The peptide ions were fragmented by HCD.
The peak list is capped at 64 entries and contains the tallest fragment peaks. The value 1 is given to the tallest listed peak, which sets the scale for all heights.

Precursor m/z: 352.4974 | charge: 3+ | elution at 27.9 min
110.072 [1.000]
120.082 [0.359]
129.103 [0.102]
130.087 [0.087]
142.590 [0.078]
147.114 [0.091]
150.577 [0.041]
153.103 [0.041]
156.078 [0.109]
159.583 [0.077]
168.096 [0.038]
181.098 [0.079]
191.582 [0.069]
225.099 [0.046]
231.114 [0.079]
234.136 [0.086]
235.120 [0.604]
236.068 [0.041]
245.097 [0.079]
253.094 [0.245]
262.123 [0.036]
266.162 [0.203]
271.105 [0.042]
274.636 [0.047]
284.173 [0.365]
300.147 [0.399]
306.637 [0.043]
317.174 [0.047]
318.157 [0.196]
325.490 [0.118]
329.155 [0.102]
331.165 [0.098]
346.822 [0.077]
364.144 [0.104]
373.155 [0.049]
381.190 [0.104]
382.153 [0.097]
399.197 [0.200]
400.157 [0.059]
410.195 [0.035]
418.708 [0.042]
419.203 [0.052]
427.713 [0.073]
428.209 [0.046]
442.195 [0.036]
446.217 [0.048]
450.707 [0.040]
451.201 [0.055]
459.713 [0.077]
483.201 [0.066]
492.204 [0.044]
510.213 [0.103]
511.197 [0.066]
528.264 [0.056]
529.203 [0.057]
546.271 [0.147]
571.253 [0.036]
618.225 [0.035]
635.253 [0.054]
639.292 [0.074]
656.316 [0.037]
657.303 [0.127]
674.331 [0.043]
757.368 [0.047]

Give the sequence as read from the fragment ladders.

The neutral mass is 1054.470 Da for the 3+ precursor at m/z 352.4974.

The y ions, taken from the C-terminus, build up from water plus a proton (19.018):
y1 147.114: +128.096 = K
y2 284.173: +137.059 = H
y3 399.197: +115.024 = D
y4 546.271: +147.074 = F
y5 674.331: +128.060 = Q
The whole peptide (MH+) lies 381.15 above the last y ion, matching an unread stretch

b-ion series, N-terminus onward, starting at 1.007 (a proton):
b2 235.120: +234.113 = a gap that could be A + Y, or F + S, or H + P
b3 382.153: +147.033 = M(+15.99)
b4 510.213: +128.060 = Q

These steps get as far as [gap 234.113]M(+15.99)QFDHK, leaving the gaps open.

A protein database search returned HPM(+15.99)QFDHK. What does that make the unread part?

The gap of 234.113 is HP, calculated 234.112.
Total: 1054.465 Da calculated, 1054.470 Da from the precursor.

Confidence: confident
What each peak is:
147.11,y_1
284.17,y_2
142.59,y_2++
399.20,y_3
546.27,y_4
674.33,y_5
459.71,y_7++
235.12,b_2
382.15,b_3
191.58,b_3++
510.21,b_4
129.10,y_1-H2O
130.09,y_1-NH3
266.16,y_2-H2O
381.19,y_3-H2O
528.26,y_4-H2O
656.32,y_5-H2O
657.30,y_5-NH3
329.16,y_5-NH3++
757.37,y_6-CH4SO
427.71,y_7-CH4SO++
450.71,y_7-H2O++
451.20,y_7-NH3++
318.16,b_3-CH4SO
364.14,b_3-H2O
446.22,b_4-CH4SO
492.20,b_4-H2O
331.17,precursor-CH4SO+++
346.82,precursor-NH3+++
225.10,int(DH-CO)
245.10,int(PM(+15.99))
253.09,int(DH)
373.16,int(PM(+15.99)Q)
635.25,int(PM(+15.99)QFD)
110.07,H immonium
120.08,F immonium